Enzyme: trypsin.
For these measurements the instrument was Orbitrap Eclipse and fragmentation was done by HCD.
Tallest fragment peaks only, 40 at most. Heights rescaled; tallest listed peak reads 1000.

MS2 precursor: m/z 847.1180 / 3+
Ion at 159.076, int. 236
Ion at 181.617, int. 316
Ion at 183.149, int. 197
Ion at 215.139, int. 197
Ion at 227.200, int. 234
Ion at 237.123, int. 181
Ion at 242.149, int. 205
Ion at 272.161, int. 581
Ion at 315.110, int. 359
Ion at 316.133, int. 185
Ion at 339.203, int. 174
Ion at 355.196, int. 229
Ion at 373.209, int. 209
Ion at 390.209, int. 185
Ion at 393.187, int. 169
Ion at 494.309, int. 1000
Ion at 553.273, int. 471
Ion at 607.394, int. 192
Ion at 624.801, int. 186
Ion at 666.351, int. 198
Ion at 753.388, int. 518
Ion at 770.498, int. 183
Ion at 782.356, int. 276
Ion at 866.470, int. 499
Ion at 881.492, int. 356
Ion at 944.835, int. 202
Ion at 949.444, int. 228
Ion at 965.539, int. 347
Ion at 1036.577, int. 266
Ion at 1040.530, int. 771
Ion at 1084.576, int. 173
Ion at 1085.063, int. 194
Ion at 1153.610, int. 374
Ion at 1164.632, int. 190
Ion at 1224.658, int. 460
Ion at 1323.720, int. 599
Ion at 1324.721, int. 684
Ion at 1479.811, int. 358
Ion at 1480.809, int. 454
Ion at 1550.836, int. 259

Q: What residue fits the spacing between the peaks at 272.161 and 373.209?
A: The two peaks differ by 101.048; this matches threonine (T), residue mass 101.048.

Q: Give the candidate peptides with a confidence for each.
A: SALTYDQPLAGVVALSC(cam)WLPLHK
Confidence: 0.99

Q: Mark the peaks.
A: [(159.08, "b2"), (215.14, "int(LT)"), (242.15, "int(LAG)"), (272.16, "b3"), (339.20, "int(QPL)"), (355.20, "b4-H2O"), (373.21, "b4"), (494.31, "y4"), (607.39, "y5"), (1040.53, "y8"), (1153.61, "y9"), (1224.66, "y10"), (1323.72, "y11"), (1324.72, "y11 M+1"), (1479.81, "y13"), (1480.81, "y13 M+1"), (1550.84, "y14")]

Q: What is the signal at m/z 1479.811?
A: The peak at m/z 1479.811 is y13: the last 13 residues (GVVALSCWLPLHK), charge 1+.

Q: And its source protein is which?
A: palmitoyl-protein hydrolase (CG18815-RA, C0PV64), residues 121 to 143 (shared; other genes: 1).